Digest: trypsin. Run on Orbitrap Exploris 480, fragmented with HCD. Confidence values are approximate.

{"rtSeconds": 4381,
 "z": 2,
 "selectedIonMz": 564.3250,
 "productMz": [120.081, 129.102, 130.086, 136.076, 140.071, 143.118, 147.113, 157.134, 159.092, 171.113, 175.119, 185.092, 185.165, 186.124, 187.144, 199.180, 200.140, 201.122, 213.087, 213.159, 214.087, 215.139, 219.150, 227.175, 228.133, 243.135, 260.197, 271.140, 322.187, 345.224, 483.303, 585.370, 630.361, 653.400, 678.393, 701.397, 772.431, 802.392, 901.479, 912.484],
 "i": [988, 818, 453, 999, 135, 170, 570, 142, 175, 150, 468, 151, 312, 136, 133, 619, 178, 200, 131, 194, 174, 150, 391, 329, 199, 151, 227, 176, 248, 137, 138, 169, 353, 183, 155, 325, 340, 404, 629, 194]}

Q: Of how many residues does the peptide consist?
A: 11 amino acid residues.

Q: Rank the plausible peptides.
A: LLEAAGVELGR (confidence 99%)

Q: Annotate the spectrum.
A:
y1	175.119
a2	199.180
b2	227.175
internal AGV	228.133
y3	345.224
y6	630.361
y7	701.397
y8	772.431
y9	901.479

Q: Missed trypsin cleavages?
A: None present.

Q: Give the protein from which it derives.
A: Transcriptional regulator, GntR family (Rmet_5870, Q1LAU7), residues 168 to 178.

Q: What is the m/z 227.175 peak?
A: m/z 227.175: b2, the first 2 residues (LL), charge 1+.